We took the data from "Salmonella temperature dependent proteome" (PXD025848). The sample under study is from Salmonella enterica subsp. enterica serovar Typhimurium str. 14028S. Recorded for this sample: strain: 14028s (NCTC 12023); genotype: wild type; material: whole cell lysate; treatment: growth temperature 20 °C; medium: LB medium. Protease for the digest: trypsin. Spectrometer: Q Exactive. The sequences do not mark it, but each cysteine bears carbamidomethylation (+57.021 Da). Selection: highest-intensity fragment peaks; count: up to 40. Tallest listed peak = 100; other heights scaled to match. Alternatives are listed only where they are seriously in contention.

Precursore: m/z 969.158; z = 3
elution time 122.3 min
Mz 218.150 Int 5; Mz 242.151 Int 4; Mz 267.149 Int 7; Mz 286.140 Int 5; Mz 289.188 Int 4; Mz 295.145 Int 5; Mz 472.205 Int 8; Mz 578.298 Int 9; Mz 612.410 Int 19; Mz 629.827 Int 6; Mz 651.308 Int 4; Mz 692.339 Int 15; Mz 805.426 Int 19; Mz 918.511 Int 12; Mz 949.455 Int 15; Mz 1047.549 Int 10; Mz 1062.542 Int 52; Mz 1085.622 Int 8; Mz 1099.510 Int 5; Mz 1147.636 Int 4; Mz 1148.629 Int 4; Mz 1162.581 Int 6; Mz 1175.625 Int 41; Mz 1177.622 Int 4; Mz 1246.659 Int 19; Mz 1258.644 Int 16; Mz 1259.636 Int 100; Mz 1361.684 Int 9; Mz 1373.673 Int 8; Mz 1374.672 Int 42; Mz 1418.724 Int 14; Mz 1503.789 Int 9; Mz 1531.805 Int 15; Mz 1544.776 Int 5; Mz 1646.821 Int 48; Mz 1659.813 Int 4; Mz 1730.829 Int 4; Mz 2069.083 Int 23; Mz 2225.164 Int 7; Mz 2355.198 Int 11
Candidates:
1) LQQYREMLIADGIDPN[Deamidated]ELLNSMAAAK 60%
2) LQQYREMLIADGIDPNELLNSMAAAK with an M+1 precursor 40%
Neutral mass: 2904.452 Da
Peak assignments (best match): 218.150 y2, 242.151 b2, 286.140 DGI internal, 289.188 y3, 578.298 y6, 692.339 y7, 805.426 y8, 918.511 y9, 949.455 b7, 1047.549 y10, 1062.542 b8, 1147.636 a9, 1162.581 y11, 1175.625 b9, 1246.659 b10, 1259.636 y12, 1361.684 b11, 1374.672 y13, 1418.724 b12, 1531.805 b13, 1544.776 y15, 1646.821 b14, 1659.813 y16, 1730.829 y17, 2355.198 y22-H2O